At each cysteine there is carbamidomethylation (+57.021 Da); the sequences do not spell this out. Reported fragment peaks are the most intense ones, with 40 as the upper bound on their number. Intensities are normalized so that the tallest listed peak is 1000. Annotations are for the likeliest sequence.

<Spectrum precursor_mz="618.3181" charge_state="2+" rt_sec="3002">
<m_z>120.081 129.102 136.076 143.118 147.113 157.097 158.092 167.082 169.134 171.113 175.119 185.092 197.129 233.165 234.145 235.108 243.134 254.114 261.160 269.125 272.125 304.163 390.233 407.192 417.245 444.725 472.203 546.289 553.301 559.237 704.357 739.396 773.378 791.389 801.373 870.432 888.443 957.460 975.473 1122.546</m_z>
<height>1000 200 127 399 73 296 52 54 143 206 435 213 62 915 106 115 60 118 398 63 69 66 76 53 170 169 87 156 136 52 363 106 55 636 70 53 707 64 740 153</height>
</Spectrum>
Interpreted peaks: 175.119 = y1 +R, 304.163 = y2 +E, 417.245 = y3 +I, 546.289 = y4 +E, 704.357 = y6 +SA, 791.389 = y7 +S, 888.443 = y8 +P, 444.725 = y8(2+), 975.473 = y9 +S, 1122.546 = y10 +F, 261.160 = b2 +IF, 158.092 = y1-17, 773.378 = y7-18, 870.432 = y8-18, 957.460 = y9-18, 801.373 = b8-18, 233.165 = a2, 157.097 = internal SP-28, 167.082 = internal SP-18, 185.092 = internal SP, 235.108 = internal FS, 243.134 = internal EI, 254.114 = internal SPS-18, 272.125 = internal SPS, 472.203 = internal PSSAE, 120.081 = Imm-F
Leading candidate: IFSPSSAEIER - 99%
Chemical formula: C54H86N14O19
Calculated mass: 1234.6194 Da
Bonds covered: 9 of 10
Source protein: Citrate lyase, beta subunit (citE, Q73M77)
Location: 231-241
Protein's organism: Treponema denticola
Order taken from the database: S6-A7

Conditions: The sample comes from Treponema denticola ATCC 35405. Sample details: strain: ATCC 35405. Proteins were digested with trypsin. Acquired on Q Exactive with HCD.